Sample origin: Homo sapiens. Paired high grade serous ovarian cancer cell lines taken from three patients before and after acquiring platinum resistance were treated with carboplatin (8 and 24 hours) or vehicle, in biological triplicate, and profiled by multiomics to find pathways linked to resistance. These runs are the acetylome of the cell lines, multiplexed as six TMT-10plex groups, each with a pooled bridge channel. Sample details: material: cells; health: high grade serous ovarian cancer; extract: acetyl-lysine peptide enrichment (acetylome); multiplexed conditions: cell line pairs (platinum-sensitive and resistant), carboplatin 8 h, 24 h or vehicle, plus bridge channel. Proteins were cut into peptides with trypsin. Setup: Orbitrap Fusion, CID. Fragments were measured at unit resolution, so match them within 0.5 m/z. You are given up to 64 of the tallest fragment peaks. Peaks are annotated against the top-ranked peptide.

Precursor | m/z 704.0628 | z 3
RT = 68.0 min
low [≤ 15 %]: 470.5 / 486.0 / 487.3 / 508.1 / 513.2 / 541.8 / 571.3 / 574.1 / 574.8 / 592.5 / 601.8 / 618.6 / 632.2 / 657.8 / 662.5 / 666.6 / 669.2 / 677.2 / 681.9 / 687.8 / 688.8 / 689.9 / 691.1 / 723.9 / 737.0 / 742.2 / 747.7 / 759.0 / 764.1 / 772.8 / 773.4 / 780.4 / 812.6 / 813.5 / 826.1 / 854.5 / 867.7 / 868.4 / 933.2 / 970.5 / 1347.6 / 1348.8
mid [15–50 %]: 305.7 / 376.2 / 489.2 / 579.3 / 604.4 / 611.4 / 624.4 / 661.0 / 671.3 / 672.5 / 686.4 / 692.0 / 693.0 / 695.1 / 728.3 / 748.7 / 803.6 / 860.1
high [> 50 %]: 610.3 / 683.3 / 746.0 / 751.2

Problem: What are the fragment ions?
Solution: y_3++ (305.7), y_1 (376.2), b_7++ (486.0), b_3 (487.3), y_2 (513.2), y_7++ (571.3), b_13+++ (579.3), b_9++ (601.8), y_13+++ (604.4), y_3 (610.3), y_3 isotope (611.4), y_9++ (692.0), b_5 (728.3), b_11++ (751.2), y_4 (780.4), y_11-H2O++ (803.6), y_11++ (812.6), b_13++ (868.4), b_7 (970.5)

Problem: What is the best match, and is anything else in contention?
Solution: (+229.16)-AADLQLEMTQK(+42.01)PHK(+229.16)
Match confidence: 0.99

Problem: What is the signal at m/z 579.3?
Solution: The signal at m/z 579.3 is annotated b_13+++: the first 13 residues (AADLQLEMTQKPH), charge 3+.

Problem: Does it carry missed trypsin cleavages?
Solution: Missed sites: 0.